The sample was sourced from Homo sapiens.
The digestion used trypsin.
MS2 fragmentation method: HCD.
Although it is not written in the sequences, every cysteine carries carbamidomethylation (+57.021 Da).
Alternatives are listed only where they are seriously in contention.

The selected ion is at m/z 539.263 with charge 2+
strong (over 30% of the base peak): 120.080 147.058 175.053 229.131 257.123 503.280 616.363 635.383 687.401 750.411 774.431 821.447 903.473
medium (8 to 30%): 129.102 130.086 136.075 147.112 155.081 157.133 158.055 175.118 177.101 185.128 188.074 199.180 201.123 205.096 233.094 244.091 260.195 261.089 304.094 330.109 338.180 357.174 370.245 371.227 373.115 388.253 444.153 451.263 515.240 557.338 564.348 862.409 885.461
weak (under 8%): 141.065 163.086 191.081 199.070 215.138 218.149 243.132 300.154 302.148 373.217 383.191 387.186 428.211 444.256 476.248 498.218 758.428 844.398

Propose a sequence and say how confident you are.
[Carbamyl]-MESALDQLK
Estimated probability: 99%

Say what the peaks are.
y1-H2O+ at 129.10 | y1-NH3+ at 130.09 | a1+ at 147.06 | y1+ at 147.11 | int. AL-CO at 157.13 | b1+ at 175.05 | int. AL at 185.13 | int. DQ at 244.09 | y2+ at 260.20 | int. ALD at 300.15 | b2+ at 304.09 | int. LDQ at 357.17 | y3-H2O+ at 370.25 | y3-NH3+ at 371.23 | b3-H2O+ at 373.12 | int. SALD at 387.19 | y3+ at 388.25 | int. ALDQ at 428.21 | b4-H2O+ at 444.15 | y4+ at 503.28 | y5+ at 616.36 | y6+ at 687.40 | y7+ at 774.43 | y8-H2O+ at 885.46 | y8+ at 903.47

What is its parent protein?
Transaldolase (TALDO1, P37837), residues 11 to 19.

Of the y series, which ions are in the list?
y1, y2, y3, y4, y5, y6, y7 and y8.